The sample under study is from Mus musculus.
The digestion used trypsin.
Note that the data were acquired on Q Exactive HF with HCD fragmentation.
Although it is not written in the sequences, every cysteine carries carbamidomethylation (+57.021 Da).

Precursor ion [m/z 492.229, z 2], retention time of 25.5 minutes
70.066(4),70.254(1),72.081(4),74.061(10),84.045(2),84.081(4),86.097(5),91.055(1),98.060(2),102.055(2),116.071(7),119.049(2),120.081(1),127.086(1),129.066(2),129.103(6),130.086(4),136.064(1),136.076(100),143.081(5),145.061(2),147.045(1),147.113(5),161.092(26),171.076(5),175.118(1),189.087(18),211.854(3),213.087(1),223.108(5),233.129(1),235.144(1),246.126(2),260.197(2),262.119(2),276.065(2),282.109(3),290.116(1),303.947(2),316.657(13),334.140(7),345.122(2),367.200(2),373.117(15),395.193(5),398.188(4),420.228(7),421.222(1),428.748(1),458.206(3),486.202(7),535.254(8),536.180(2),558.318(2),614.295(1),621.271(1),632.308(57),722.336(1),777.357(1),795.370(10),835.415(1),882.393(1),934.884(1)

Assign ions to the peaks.
70.066: Imm-P, 74.061: a1, 84.081: Imm-K-NH3, 86.097: Imm-L/I, 129.103: y1-H2O, 130.086: y1-NH3, 136.076: Imm-Y, 147.113: y1, 161.092: a2, 171.076: b2-H2O, 189.087: b2, 213.087: int(PD), 260.197: y2, 276.065: int(DC), 316.657: y5++, 334.140: b3-H2O, 373.117: int(PDC), 398.188: y6++, 420.228: y3, 486.202: int(PDCI), 535.254: y4, 536.180: int(YPDC), 614.295: y5-H2O, 632.308: y5, 777.357: y6-H2O, 795.370: y6

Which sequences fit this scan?
TSYPDCIK
ID confidence: confident
Other possibilities: none